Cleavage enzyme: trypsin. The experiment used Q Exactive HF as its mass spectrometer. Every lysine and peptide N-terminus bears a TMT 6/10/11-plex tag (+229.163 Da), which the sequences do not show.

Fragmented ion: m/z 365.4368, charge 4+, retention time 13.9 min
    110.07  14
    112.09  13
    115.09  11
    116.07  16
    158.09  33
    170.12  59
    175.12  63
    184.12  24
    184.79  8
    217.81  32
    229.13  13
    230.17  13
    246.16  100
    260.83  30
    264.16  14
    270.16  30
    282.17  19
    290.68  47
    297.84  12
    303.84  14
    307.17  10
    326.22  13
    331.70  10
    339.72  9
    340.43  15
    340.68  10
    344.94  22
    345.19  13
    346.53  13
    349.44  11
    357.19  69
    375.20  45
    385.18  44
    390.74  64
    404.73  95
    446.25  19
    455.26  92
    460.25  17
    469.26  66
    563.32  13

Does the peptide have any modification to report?
Modified: yes (oxidation on M7).

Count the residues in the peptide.
The peptide has 10 residues.

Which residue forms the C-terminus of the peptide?
R, that is, arginine.

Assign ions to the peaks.
mz,ion
175.12,y(1)
246.16,y(2)
375.20,y(3)
184.12,b(1)^2
290.68,b(3)^2
404.73,b(5)^2
270.16,b(5)^3
469.26,b(6)^2
158.09,y(1)-NH3
229.13,y(2)-NH3
357.19,y(3)-H2O
563.32,b(3)-NH3
282.17,b(3)-NH3^2
331.70,b(4)-NH3^2
460.25,b(6)-H2O^2
349.44,precursor-CH4SO^4
110.07,immonium H
112.09,immonium R-NH3
230.17,tag ion

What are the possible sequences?
HGRVEEM[+15.9949]EAR, probability 99%

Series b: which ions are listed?
b1, b3, b5 and b6.

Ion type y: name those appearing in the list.
y1, y2 and y3.